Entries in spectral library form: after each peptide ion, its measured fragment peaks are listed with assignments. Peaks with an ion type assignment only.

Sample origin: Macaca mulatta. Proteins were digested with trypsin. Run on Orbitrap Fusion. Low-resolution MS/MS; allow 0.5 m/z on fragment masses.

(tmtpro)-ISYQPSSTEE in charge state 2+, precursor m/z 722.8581
796.49 | 1000 "b4+"
649.29 | 857 "y6+"
640.34 | 534 "a3+"
1168.65 | 148 "b8+"
1027.50 | 142 "y9+"
797.51 | 140 "b4+ M+1"
418.37 | 113 "b1+"
1067.62 | 91 "b7+"
631.31 | 82 "y6-H2O+"
980.56 | 75 "b6+"
668.46 | 72 "b3+"
777.40 | 71 "y7+"
713.89 | 67 "precursor-H2O++"
1028.51 | 46 "y9+ M+1"
378.05 | 40 "y3+"
Probability: 99%

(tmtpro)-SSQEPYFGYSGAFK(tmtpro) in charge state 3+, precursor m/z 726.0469
789.90 | 1000 "b12++"
598.48 | 999 "y2+"
451.32 | 736 "y1+ or a2+"
682.35 | 538 "b9++"
863.50 | 381 "b13++"
745.35 | 279 "b11-H2O++"
736.41 | 194 "b4+"
600.83 | 181 "b8++"
1143.65 | 179 "b7+"
669.54 | 177 "y3+"
599.45 | 175 "y2+ M+1"
813.52 | 168 "y5+"
572.33 | 166 "b7++"
996.56 | 139 "b6+"
754.40 | 111 "b11++"
780.95 | 75 "b12-H2O++"
1200.64 | 72 "b8+"
814.64 | 65 "y5+ M+1"
1144.67 | 61 "b7+ M+1"
590.82 | 57 "y8++"
737.40 | 54 "b4+ M+1"
1033.63 | 50 "y7+"
Probability: 99%

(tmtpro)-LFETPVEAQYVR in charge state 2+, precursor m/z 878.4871
1338.64 | 1000 "y11+"
1339.64 | 868 "y11+ M+1"
795.38 | 707 "b4+"
418.24 | 629 "b1+"
961.40 | 610 "y8+"
694.38 | 587 "b3+"
636.35 | 583 "y5+"
1062.50 | 562 "y9+"
1120.52 | 384 "b7+"
1191.61 | 342 "y10+ or b8+"
892.44 | 325 "b5+"
869.45 | 286 "precursor-H2O++"
565.31 | 281 "b2+ or y4+"
637.38 | 272 "y5+ M+1"
1063.52 | 246 "y9+ M+1"
796.30 | 235 "b4+ M+1"
Probability: 99%

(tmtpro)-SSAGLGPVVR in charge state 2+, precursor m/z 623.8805
777.47 | 1000 "b6+"
614.89 | 940 "precursor-H2O++"
720.43 | 808 "b5+"
855.51 | 762 "y9+"
1072.64 | 748 "b9+"
973.58 | 634 "b8+"
697.44 | 375 "y7+"
550.38 | 369 "b3+"
768.54 | 349 "y8+"
527.37 | 334 "y5+"
607.33 | 325 "b4+"
392.30 | 270 "b1+"
1073.59 | 241 "b9+ M+1"
510.35 | 201 "y5-NH3+"
479.31 | 196 "b2+"
778.42 | 180 "b6+ M+1"
721.47 | 171 "b5+ M+1"
Probability: 99%

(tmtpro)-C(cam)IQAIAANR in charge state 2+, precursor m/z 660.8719
615.42 | 1000 "y6+"
890.62 | 841 "b5+"
856.58 | 731 "y8+"
777.48 | 727 "b4+"
706.47 | 692 "b3+"
651.91 | 605 "precursor-H2O++"
465.27 | 603 "b1+"
743.49 | 568 "y7+"
961.62 | 563 "b6+"
1146.71 | 513 "b8+"
431.29 | 387 "y4+"
1032.64 | 358 "b7+"
Probability: 99%